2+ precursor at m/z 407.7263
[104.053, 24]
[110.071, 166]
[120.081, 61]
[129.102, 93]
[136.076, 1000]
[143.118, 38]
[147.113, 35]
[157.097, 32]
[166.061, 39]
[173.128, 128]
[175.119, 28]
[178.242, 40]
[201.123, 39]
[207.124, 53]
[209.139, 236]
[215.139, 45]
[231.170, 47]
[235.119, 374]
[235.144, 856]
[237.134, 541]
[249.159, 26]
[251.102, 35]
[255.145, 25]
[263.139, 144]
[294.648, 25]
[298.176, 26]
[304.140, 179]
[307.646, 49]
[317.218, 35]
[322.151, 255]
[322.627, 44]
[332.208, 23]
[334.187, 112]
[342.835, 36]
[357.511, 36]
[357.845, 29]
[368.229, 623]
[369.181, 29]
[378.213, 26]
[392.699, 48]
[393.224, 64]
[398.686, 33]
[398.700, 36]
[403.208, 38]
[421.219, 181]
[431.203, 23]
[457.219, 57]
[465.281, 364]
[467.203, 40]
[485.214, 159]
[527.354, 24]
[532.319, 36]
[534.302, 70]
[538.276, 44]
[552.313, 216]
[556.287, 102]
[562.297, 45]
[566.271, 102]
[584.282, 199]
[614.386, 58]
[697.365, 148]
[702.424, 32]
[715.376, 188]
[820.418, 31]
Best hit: VYSPHVL
Est. probability: 98%
Other candidates: none close
Modified residues: none; Molecular formula: C39H59N9O10; Precursor mass error: -0.5 ppm; Share of listed intensity explained: 80%; Backbone bonds with an ion: 5 of 6; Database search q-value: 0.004; Cleavage: one end was not made by the enzyme; Residues the ladder does not order: V6-L7
Annotation:
136.076	imm Y
235.144	a2
368.229	y3
237.134	internal-HV
235.119	internal-PH
465.281	y4
322.151	internal-SPH
209.139	internal-HV-CO
552.313	y5
584.282	b5
715.376	y6
421.219	internal-SPHV
304.140	internal-SPH-H2O
110.071	imm H
485.214	internal-YSPH
697.365	y6-H2O
263.139	b2
334.187	internal-PHV
566.271	b5-H2O
556.287	a5
534.302	y5-H2O
207.124	internal-PH-CO
231.170	y2
251.102	internal-YS

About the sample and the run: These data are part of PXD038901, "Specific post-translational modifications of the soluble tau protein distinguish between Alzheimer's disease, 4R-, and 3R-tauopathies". Derived from Homo sapiens. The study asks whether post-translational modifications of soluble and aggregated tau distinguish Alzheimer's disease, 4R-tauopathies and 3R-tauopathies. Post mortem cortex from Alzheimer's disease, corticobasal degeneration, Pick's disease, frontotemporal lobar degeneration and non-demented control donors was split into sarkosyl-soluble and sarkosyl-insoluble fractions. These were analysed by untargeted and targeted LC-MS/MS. Experimental condition: material: post mortem brain cortex. Peptides were produced with trypsin as the protease. Fragmentation: HCD; instrument: Orbitrap Fusion Lumos.